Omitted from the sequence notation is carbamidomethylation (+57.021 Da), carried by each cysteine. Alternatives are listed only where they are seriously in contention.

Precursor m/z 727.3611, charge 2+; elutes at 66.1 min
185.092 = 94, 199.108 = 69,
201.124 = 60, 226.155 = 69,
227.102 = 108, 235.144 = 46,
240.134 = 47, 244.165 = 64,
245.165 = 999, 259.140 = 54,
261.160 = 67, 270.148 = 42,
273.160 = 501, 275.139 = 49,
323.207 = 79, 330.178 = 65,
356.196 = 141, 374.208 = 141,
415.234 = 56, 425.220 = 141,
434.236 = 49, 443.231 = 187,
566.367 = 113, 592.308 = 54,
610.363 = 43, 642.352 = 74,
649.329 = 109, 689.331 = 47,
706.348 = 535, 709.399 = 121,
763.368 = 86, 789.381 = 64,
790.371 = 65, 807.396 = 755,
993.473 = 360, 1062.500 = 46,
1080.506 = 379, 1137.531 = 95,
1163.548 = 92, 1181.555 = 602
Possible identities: {"(+26)-VFTSWTGGGTSATR": "80%"}
Fragment annotation: 245.165: a2 | 259.140: y2-17 | 273.160: b2 | 330.178: y3-17 | 356.196: b3-18 | 374.208: b3 | 434.236: y4 | 443.231: b4-18 | 592.308: y6 | 649.329: y7 | 706.348: y8 | 789.381: y9-18 | 790.371: y9-17 | 807.396: y9 | 993.473: y10 | 1062.500: y11-18 | 1080.506: y11 | 1163.548: y12-18 | 1181.555: y12

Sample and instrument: Protease used: trypsin. Spectra were recorded on Q Exactive using HCD fragmentation.